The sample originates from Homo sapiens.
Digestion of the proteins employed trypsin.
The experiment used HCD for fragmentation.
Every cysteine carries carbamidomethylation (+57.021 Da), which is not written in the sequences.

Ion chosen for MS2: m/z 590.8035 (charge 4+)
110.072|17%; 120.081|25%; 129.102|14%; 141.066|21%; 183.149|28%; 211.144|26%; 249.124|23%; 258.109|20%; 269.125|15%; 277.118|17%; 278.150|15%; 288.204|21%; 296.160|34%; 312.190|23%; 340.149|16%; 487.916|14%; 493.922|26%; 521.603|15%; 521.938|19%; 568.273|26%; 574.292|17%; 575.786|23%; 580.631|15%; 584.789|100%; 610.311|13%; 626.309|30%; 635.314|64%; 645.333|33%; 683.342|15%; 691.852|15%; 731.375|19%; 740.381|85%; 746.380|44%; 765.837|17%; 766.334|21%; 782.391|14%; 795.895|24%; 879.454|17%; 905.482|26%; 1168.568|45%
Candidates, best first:
1. GTQEVAPPTPLTPTSHTANTSPR (fairly confident)
Modified residues: none
Elemental formula: C100H162N30O36
Theoretical neutral mass: 2359.1768 Da
Backbone bonds with an ion: 8 of 22
Protein match: Casein kinase I isoform delta (CSNK1D, P48730)
Residues whose order the peaks leave open: G1-P7, P8-T9, P13-H16, N19-R23
Matched peaks:
110.072|17% "imm H"; 120.081|25% "?"; 129.102|14% "?"; 141.066|21% "b2-H2O"; 183.149|28% "int PL-CO"; 211.144|26% "int PL"; 249.124|23% "?"; 258.109|20% "int QE"; 269.125|15% "b3-H2O"; 277.118|17% "?"; 278.150|15% "int PPT-H2O"; 288.204|21% "?"; 296.160|34% "int PPT"; 312.190|23% "int TPL"; 340.149|16% "?"; 487.916|14% "?"; 493.922|26% "y14+++"; 521.603|15% "?"; 521.938|19% "?"; 568.273|26% "b6-H2O"; 574.292|17% "y5"; 575.786|23% "y11-H2O++"; 580.631|15% "?"; 584.789|100% "y11++"; 610.311|13% "?"; 626.309|30% "y12-H2O++"; 635.314|64% "y12++"; 645.333|33% "y6"; 683.342|15% "b7"; 691.852|15% "y13++"; 731.375|19% "y14-H2O++"; 740.381|85% "y14++"; 746.380|44% "y7"; 765.837|17% "?"; 766.334|21% "?"; 782.391|14% "y15-NH3++"; 795.895|24% "?"; 879.454|17% "y17-NH3++"; 905.482|26% "?"; 1168.568|45% "y11"